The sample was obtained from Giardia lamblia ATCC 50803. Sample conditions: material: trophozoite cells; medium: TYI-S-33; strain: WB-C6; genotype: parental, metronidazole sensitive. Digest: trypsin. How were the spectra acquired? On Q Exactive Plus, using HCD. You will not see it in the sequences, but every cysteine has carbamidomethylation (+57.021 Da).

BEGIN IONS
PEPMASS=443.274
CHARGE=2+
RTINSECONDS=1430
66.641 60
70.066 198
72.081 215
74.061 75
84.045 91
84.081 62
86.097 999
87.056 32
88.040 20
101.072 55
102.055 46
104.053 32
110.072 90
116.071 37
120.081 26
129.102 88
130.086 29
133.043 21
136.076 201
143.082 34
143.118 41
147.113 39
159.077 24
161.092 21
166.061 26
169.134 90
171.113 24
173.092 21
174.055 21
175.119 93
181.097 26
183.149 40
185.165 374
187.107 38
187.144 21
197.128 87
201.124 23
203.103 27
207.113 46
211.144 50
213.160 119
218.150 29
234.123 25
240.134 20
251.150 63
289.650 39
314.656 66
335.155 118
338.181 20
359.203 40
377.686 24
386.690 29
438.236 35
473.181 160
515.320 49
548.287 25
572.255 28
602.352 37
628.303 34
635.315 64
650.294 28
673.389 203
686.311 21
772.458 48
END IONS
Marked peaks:
ion	m/z
y1	147.113
y2	218.150
y5	515.320
y6	602.352
y7	673.389
y8	772.458
b2	213.160
y1-H2O	129.102
y1-NH3	130.086
y2-NH3	201.124
a2	185.165
internal VA-CO	143.118
internal AS	159.077
internal VA	171.113
imm P	70.066
imm V	72.081
imm T	74.061
imm K-NH3	84.081
imm L/I	86.097
Best match: IVASPTVAK (confidence 90%)
Elemental formula: C40H72N10O12; Theoretical neutral mass: 884.5331 Da; Intensity explained: 55%; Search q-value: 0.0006; Source protein: Small ribosomal subunit protein uS5 (GL50803_008118, A8BMZ1); Species: Giardia intestinalis; Precursor neutral mass: 884.533 Da; Specificity: one end was not made by the enzyme; Order not shown by the fragments: P5-V7